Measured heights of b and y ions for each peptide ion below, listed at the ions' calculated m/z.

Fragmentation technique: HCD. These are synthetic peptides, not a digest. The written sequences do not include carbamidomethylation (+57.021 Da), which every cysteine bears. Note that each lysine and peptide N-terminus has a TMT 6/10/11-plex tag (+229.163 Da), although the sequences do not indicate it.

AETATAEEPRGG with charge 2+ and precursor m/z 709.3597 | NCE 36
-----
301.207|20 (b_1),
386.215|100 (y_4),
515.257|11 (y_5),
602.335|9 (b_4),
643.333|8 (b_10++),
644.300|2 (y_6),
671.844|1 (b_11++),
703.382|11 (b_5),
715.337|4 (y_7),
774.419|15 (b_6),
816.385|4 (y_8),
903.462|27 (b_7),
1032.505|33 (b_8),
1117.512|9 (y_11)
-----

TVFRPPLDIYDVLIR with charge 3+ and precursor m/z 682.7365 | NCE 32
-----
175.119|26 (y_1),
288.203|1 (y_2),
331.218|4 (b_1),
367.232|18 (b_4++),
401.287|2 (y_3),
430.286|8 (b_2),
500.355|48 (y_4),
520.826|2 (b_7++),
577.355|3 (b_3),
578.340|91 (b_8++),
615.382|3 (y_5),
634.882|5 (b_9++),
657.377|15 (y_11++),
716.414|19 (b_10++),
733.456|4 (b_4),
773.927|100 (b_11++),
778.446|9 (y_6),
808.962|3 (y_13++),
823.461|30 (b_12++),
858.496|5 (y_14++),
880.003|36 (b_13++),
891.530|39 (y_7),
936.545|11 (b_14++),
1006.557|10 (y_8),
1119.641|2 (y_9),
1216.694|3 (y_10),
1313.746|10 (y_11)
-----

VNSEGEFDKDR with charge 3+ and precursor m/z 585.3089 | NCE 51
-----
175.119|100 (y_1),
290.146|7 (y_2),
324.206|10 (y_3++),
329.239|36 (b_1),
381.719|1 (y_4++),
443.282|36 (b_2),
530.314|22 (b_3),
647.404|7 (y_3),
659.356|12 (b_4),
716.378|11 (b_5),
845.420|5 (b_6),
909.499|1 (y_5),
1095.563|1 (y_7),
1107.516|1 (b_8)
-----

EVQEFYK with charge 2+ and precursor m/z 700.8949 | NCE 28
-----
359.213|100 (b_1),
376.276|53 (y_1),
458.281|85 (b_2),
539.339|43 (y_2),
586.340|48 (b_3),
686.407|77 (y_3),
715.382|73 (b_4),
815.450|39 (y_4),
862.451|33 (b_5),
943.509|51 (y_5),
1025.514|23 (b_6),
1042.577|46 (y_6)
-----

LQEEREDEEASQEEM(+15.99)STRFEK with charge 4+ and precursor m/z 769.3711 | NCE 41
-----
343.254|39 (b_1),
376.276|100 (y_1),
404.748|25 (y_4++),
443.253|17 (b_5++),
455.271|34 (y_5++),
471.313|34 (b_2),
498.787|20 (y_6++),
505.318|44 (y_2),
507.775|7 (b_6++),
565.288|98 (b_7++),
600.355|53 (b_3),
629.809|34 (b_8++),
636.826|7 (y_8++),
652.387|49 (y_3),
694.331|46 (b_9++),
729.398|31 (b_4),
729.849|29 (b_10++),
773.365|22 (b_11++),
837.394|32 (b_12++),
901.916|27 (b_13++),
966.437|17 (b_14++),
973.454|17 (y_14++),
1350.101|15 (b_20++)
-----

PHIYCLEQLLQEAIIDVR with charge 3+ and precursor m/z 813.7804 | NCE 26
-----
175.119|6 (y_1),
274.187|39 (y_2),
289.187|2 (b_3++),
370.718|3 (b_4++),
389.214|11 (y_3),
450.734|24 (b_5++),
464.282|6 (b_2),
472.264|1 (y_8++),
502.298|12 (y_4),
507.276|12 (b_6++),
528.806|2 (y_9++),
571.797|35 (b_7++),
577.366|12 (b_3),
615.382|13 (y_5),
635.826|100 (b_8++),
686.420|24 (y_6),
692.368|46 (b_9++),
740.429|13 (b_4),
748.910|9 (b_10++),
812.940|7 (b_11++),
815.462|33 (y_7),
877.461|13 (b_12++),
900.460|8 (b_5),
912.979|6 (b_13++),
943.521|46 (y_8),
969.521|1 (b_14++),
1013.544|7 (b_6),
1056.605|39 (y_9),
1142.587|19 (b_7),
1169.689|12 (y_10),
1270.645|9 (b_8),
1297.747|6 (y_11),
1383.729|8 (b_9),
1426.790|3 (y_12),
1496.813|5 (b_10)
-----

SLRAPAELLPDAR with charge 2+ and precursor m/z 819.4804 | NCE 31
-----
175.119|18 (y_1),
246.156|100 (y_2),
317.202|2 (b_1),
458.236|5 (y_4),
534.324|2 (b_8++),
586.387|5 (b_3),
590.866|5 (b_9++),
657.424|3 (b_4),
684.404|10 (y_6),
696.906|7 (b_11++),
732.425|5 (b_12++),
813.446|3 (y_7),
954.557|10 (b_7),
981.536|6 (y_9),
1052.573|7 (y_10),
1180.725|10 (b_9),
1392.805|73 (b_11),
1463.842|4 (b_12)
-----

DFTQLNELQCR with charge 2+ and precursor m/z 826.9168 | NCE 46
-----
175.119|44 (y_1),
335.150|13 (y_2),
345.197|100 (b_1),
463.208|5 (y_3),
492.266|42 (b_2),
576.292|21 (y_4),
593.313|43 (b_3),
705.335|4 (y_5),
721.372|58 (b_4),
819.378|3 (y_6),
834.456|15 (b_5),
932.462|3 (y_7),
948.499|11 (b_6),
1060.520|2 (y_8),
1077.541|3 (b_7),
1308.636|4 (y_10)
-----

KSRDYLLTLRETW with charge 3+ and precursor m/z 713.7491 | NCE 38
-----
205.097|71 (y_1),
294.218|21 (b_1++),
306.145|39 (y_2),
415.784|36 (b_3++),
473.298|100 (b_4++),
554.829|9 (b_5++),
587.428|15 (b_1),
611.371|26 (b_6++),
667.913|32 (b_7++),
718.437|48 (b_8++),
774.979|23 (b_9++),
805.420|14 (y_6),
918.504|12 (y_7),
1031.588|13 (y_8),
1194.652|39 (y_9),
1309.679|10 (y_10)
-----